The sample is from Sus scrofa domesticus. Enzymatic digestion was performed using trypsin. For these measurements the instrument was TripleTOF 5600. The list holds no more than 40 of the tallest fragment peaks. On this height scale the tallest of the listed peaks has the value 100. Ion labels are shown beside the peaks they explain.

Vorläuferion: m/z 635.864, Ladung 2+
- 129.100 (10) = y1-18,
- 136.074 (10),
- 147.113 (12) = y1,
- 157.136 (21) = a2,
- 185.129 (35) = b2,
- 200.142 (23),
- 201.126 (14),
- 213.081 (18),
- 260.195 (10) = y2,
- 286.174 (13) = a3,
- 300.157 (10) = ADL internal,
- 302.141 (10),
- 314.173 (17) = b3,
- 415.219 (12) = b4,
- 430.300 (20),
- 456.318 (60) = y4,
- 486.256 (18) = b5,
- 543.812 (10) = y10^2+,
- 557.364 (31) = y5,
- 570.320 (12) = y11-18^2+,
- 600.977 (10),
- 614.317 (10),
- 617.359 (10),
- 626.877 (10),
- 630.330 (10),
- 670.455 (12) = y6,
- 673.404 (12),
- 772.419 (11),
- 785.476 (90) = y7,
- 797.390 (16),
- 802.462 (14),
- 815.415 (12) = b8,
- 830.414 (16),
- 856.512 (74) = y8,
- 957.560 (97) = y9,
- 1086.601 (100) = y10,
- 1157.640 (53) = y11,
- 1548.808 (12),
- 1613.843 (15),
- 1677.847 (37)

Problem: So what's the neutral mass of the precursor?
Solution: The m/z less the proton mass (1.00728), all multiplied by 2, is 1269.713 Da.

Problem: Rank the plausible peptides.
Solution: IAETADLTPVLK
How sure: confident, 99%

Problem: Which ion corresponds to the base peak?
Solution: Peak at m/z 1086.601, assigned y10: the last 10 residues (ETADLTPVLK), charge 1+.

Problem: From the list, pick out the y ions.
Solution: y1, y2, y4, y5, y6, y7, y8, y9, y10 and y11.